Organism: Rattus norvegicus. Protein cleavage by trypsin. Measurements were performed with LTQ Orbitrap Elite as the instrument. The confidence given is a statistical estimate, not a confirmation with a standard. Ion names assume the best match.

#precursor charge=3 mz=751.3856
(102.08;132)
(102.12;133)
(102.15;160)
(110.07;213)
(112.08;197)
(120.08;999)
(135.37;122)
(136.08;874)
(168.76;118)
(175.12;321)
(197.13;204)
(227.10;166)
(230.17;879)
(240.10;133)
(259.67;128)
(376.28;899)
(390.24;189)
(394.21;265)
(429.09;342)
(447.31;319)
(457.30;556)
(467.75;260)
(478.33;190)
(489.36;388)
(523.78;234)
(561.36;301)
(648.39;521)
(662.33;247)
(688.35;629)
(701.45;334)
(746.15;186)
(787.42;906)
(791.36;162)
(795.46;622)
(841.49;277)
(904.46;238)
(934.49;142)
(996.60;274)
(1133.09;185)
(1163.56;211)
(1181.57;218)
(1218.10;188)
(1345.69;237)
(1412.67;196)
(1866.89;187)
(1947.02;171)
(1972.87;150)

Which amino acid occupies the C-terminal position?
Lysine, i.e. K.

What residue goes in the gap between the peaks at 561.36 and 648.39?
Gap of 87.03 observed, consistent with residue mass 87.03 for serine (S).

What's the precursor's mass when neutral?
2251.135 Da, obtained as 3 × (m/z − 1.00728).

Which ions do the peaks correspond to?
120.08: imm F
136.08: imm Y
230.17: tag ion
376.28: y1
447.31: y2
561.36: y3
648.39: y4
688.35: b4
787.42: b5
795.46: y5
934.49: b6

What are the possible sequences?
(tmt)-EQSNVFC(cam)SYIFSNAK(tmt)
How sure: firm
Runners-up: none

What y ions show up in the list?
y1, y2, y3, y4 and y5.

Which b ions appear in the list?
b4, b5 and b6.

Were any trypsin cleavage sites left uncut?
No missed sites.